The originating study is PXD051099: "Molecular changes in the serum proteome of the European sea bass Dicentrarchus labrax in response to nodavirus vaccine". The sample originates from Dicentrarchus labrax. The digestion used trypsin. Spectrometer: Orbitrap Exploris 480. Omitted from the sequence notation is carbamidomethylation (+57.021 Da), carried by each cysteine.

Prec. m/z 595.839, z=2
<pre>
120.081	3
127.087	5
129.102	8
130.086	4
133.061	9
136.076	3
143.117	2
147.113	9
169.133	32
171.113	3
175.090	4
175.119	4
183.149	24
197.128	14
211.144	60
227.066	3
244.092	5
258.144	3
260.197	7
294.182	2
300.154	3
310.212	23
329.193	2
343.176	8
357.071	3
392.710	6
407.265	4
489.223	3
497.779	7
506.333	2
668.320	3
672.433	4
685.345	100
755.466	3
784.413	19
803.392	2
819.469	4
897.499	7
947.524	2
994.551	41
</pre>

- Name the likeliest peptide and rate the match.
  PVPLVPVCPGR (confidence 99%)

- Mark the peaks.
  169.133 -> a2 | 175.119 -> y1 | 183.149 -> int. PL-CO | 197.128 -> b2 | 211.144 -> int. PL | 294.182 -> b3 | 310.212 -> int. VPL | 329.193 -> y3 | 343.176 -> y6++ | 392.710 -> y7++ | 407.265 -> b4 | 489.223 -> y4 | 497.779 -> y9++ | 506.333 -> b5 | 668.320 -> y6-NH3 | 685.345 -> y6 | 784.413 -> y7 | 897.499 -> y8 | 994.551 -> y9

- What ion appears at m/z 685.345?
  Identity of m/z 685.345: y6 - the last 6 residues (PVCPGR), charge 1+.

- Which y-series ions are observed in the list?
  y1, y3, y4, y6, y7, y8 and y9.

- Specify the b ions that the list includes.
  b2, b3, b4 and b5.